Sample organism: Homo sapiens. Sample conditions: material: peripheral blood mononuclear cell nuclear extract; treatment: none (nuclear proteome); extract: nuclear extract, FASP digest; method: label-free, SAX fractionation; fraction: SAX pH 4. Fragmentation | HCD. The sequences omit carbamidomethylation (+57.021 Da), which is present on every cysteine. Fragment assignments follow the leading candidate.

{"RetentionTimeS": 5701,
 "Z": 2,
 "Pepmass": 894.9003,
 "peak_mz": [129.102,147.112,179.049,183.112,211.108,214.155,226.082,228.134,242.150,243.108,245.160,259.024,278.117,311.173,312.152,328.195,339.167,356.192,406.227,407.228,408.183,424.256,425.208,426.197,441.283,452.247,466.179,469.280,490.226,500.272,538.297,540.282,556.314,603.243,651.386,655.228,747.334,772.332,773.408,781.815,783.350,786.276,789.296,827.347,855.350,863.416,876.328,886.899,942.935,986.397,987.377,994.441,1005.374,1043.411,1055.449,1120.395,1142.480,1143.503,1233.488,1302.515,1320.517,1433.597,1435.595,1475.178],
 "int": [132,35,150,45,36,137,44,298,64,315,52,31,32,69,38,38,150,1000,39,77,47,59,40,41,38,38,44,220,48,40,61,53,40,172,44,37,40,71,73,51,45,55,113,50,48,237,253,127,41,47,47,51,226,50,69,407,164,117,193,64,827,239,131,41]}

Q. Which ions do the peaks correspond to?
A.
y1	179.049
y2	278.117
y4	466.179
y5	603.243
y7	789.296
y8	876.328
y9	1005.374
y10	1120.395
y11	1233.488
y12	1320.517
y13	1433.597
b2	228.134
b3	356.192
b4	469.280
b5	556.314
y9-H2O	987.377
y12-H2O	1302.515
y14-H2O 2+	772.332
b2-NH3	211.108
b3-NH3	339.167
b4-NH3	452.247
b5-H2O	538.297
b6-H2O	651.386
b14-H2O 2+	747.334
a3	328.195
a4	441.283
internal-QI-CO	214.155
internal-QI	242.150
internal-NQ	243.108

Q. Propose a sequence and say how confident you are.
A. INQISLDESGEHMGVC [very strong, 99%]

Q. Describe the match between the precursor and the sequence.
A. Using the theoretical m/z of 894.8982, one obtains an error of +2.4 ppm.

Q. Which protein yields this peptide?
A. Vacuolar protein sorting-associated protein 41 homolog (VPS41, P49754), residues 87 to 102.

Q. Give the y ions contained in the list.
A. y1, y2, y4, y5, y7, y8, y9, y10, y11, y12 and y13.

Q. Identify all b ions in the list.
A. b2, b3, b4 and b5.